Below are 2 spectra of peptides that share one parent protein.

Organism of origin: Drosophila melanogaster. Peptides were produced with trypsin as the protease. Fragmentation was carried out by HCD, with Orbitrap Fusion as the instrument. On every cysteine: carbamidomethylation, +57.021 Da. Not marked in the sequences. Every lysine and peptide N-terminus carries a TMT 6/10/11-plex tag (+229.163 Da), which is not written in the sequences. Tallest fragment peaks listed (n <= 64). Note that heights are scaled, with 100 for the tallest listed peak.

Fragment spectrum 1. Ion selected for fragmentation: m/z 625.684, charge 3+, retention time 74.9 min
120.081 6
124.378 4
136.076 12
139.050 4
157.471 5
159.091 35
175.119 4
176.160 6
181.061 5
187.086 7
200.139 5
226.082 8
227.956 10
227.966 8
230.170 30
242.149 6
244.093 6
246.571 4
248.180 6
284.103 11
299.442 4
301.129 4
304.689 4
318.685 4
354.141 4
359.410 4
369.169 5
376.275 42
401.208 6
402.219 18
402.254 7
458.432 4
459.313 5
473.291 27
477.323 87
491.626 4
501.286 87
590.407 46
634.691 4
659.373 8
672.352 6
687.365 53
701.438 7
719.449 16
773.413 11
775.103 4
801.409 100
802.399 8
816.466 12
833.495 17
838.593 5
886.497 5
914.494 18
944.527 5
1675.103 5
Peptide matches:
  DGVWNLQNEITK	99%
What each peak is:
120.081 6 none
124.378 4 none
136.076 12 none
139.050 4 none
157.471 5 none
159.091 35 imm. W
175.119 4 none
176.160 6 none
181.061 5 none
187.086 7 none
200.139 5 none
226.082 8 int NE-H2O
227.956 10 none
227.966 8 none
230.170 30 intact tag
242.149 6 int LQ
244.093 6 int NE
246.571 4 none
248.180 6 none
284.103 11 none
299.442 4 none
301.129 4 int WN
304.689 4 none
318.685 4 none
354.141 4 none
359.410 4 none
369.169 5 none
376.275 42 y1
401.208 6 none
402.219 18 b2
402.254 7 none
458.432 4 none
459.313 5 y2-H2O
473.291 27 a3
477.323 87 y2
491.626 4 none
501.286 87 b3
590.407 46 y3
634.691 4 none
659.373 8 a4
672.352 6 none
687.365 53 b4
701.438 7 y4-H2O
719.449 16 y4
773.413 11 a5
775.103 4 none
801.409 100 b5
802.399 8 none
816.466 12 y5-NH3
833.495 17 y5
838.593 5 none
886.497 5 a6
914.494 18 b6
944.527 5 y6-NH3
1675.103 5 none

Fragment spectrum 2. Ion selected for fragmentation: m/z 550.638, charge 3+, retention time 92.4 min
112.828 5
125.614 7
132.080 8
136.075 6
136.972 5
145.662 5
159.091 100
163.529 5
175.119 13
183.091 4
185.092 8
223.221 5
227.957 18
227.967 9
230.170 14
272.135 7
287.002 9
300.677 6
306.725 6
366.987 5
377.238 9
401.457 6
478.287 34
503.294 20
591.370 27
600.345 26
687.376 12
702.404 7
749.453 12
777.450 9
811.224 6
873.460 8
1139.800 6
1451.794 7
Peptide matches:
  FTLWWSPTINR	99%
What each peak is:
112.828 5 none
125.614 7 none
132.080 8 none
136.075 6 none
136.972 5 none
145.662 5 none
159.091 100 imm. W
163.529 5 none
175.119 13 y1
183.091 4 none
185.092 8 int SP
223.221 5 none
227.957 18 none
227.967 9 none
230.170 14 intact tag
272.135 7 y2-NH3
287.002 9 none
300.677 6 y5 2+
306.725 6 none
366.987 5 none
377.238 9 b1
401.457 6 none
478.287 34 b2
503.294 20 y4
591.370 27 b3
600.345 26 y5
687.376 12 y6
702.404 7 none
749.453 12 a4
777.450 9 b4
811.224 6 none
873.460 8 y7
1139.800 6 none
1451.794 7 none

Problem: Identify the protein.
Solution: Pre-mRNA-processing-splicing factor 8 (Prp8, A1Z8U0).